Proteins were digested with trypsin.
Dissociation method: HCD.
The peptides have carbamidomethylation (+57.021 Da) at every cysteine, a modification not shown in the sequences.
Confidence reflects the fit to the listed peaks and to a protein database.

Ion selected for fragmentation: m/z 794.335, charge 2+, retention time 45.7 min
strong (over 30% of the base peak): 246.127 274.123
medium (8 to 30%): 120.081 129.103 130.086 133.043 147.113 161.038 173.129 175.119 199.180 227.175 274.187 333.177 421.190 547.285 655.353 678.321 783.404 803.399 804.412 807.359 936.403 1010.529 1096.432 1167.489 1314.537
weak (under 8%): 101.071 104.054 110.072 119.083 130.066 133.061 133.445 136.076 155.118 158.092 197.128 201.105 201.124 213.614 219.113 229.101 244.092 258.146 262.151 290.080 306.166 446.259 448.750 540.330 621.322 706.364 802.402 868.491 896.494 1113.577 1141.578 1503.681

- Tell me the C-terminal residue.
  Residue: arginine (R).

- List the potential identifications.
  CIFACEEMSGEVR
Certainty: 99%
Lower-ranked matches: nothing close

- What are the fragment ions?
  104.054 → imm. M
120.081 → imm. F
133.043 → a1
158.092 → y1-NH3
175.119 → y1
219.113 → int. FA
246.127 → a2
274.123 → b2
274.187 → y2
290.080 → int. CE
421.190 → b3
547.285 → y5
678.321 → y6
807.359 → y7
936.403 → y8
1096.432 → y9
1167.489 → y10
1314.537 → y11

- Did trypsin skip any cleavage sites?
  The peptide contains none.

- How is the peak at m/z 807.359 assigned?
  m/z: 807.359 | Ion: y7 | Description: the last 7 residues (EMSGEVR), charge 1+

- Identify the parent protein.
  Inhibitor of nuclear factor kappa-B kinase subunit alpha (CHUK, O15111), residues 241 to 253.

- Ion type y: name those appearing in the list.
  y1, y2, y5, y6, y7, y8, y9, y10 and y11.